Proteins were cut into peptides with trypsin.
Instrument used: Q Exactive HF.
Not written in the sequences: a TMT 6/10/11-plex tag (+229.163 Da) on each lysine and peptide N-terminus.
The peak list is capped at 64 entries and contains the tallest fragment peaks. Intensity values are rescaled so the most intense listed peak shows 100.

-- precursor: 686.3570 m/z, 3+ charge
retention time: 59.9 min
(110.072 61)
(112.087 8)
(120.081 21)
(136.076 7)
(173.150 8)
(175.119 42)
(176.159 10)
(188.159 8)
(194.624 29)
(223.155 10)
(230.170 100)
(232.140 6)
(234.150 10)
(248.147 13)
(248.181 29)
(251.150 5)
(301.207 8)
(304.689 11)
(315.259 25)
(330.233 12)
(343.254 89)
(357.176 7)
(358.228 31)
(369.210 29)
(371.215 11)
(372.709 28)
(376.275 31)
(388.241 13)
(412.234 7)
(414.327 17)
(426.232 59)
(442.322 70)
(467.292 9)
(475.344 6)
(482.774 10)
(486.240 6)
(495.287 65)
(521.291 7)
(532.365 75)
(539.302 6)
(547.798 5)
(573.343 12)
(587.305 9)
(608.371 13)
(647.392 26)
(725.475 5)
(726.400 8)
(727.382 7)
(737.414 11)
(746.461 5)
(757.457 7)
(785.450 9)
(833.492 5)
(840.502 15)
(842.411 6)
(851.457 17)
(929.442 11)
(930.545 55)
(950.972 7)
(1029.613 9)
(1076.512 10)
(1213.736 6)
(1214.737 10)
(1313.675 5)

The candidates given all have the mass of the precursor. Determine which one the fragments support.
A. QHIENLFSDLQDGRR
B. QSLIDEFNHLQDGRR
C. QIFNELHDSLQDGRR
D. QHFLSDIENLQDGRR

A fits best.

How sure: confident
Peak assignments:
230.17	intact tag
495.29	b(2)
110.07	immonium H
426.23	b(5)^2+
175.12	y(1)
358.23	b(1)
194.62	y(3)^2+
369.21	b(4)^2+
372.71	y(6)^2+
120.08	immonium F
851.46	b(5)
248.15	b(2)^2+
608.37	b(3)
388.24	y(3)
330.23	a(1)
304.69	b(3)^2+
929.44	y(8)-17
737.41	b(4)
371.22	y(3)-17
482.77	b(6)^2+
223.16	HI-28 internal
1076.51	y(9)-17
467.29	a(2)
112.09	immonium R-17
726.40	y(6)-18
357.18	IEN internal
727.38	y(6)-17
486.24	y(4)-17
842.41	y(7)-17
251.15	HI internal
547.80	b(7)-17^2+
1313.68	b(9)